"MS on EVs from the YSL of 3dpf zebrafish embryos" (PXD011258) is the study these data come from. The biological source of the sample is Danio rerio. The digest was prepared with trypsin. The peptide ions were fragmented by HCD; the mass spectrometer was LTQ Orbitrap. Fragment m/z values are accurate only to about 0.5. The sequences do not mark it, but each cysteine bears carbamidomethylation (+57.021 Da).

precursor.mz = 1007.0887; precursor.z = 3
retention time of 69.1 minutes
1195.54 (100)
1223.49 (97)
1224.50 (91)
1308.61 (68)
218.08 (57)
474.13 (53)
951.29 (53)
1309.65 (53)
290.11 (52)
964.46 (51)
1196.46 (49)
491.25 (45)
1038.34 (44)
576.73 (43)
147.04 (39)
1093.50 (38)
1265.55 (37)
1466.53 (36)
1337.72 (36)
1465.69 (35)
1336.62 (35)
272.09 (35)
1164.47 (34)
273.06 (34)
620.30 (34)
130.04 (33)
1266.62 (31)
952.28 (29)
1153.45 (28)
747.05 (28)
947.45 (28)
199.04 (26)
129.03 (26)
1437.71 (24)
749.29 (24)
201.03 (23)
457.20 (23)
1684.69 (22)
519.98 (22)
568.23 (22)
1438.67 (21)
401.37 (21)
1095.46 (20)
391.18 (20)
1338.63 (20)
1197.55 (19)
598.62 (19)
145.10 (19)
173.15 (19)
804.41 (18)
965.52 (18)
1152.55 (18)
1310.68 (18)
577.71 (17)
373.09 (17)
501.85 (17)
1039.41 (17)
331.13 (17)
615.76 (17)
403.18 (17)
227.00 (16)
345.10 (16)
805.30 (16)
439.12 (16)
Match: (ac)-CDRWSGFSGGAIECETAENTEECIAK
Confidence: strong, 85%
Lower-ranked matches: anything else (very weak, 15%)
Molecular formula: C123H187N35O48S3; Calculated monoisotopic mass: 3018.2430 Da; Error: +0.4 ppm; Explained intensity: 64%; Observed mass: 3018.244 Da; Order taken from the database: C1-R3, W4-F7, C14-E15, N19-T20
Interpreted peaks: y1 at 147.04; y2 at 218.08; y3 at 331.13; y4 at 491.25; y5 at 620.30; y6 at 749.29; y8 at 964.46; y9 at 1093.50; y10 at 1164.47; y11 at 1265.55; b3 at 474.13; b7 at 951.29; b8 at 1038.34; b8++ at 519.98; b9 at 1095.46; b10 at 1152.55; b10++ at 576.73; b11 at 1223.49; b12 at 1336.62; b13 at 1465.69; y1-H2O at 129.03; y1-NH3 at 130.04; y2-NH3 at 201.03; y8-NH3 at 947.45; b3-NH3 at 457.20; a2 at 290.11; a12 at 1308.61; b14-H2O++ or b6 at 804.41; b7 isotope at 952.28; y8 isotope at 965.52; b8 isotope at 1039.41; b11 isotope at 1224.50; y11 isotope at 1266.62; b12 isotope at 1337.72; b13 isotope at 1466.53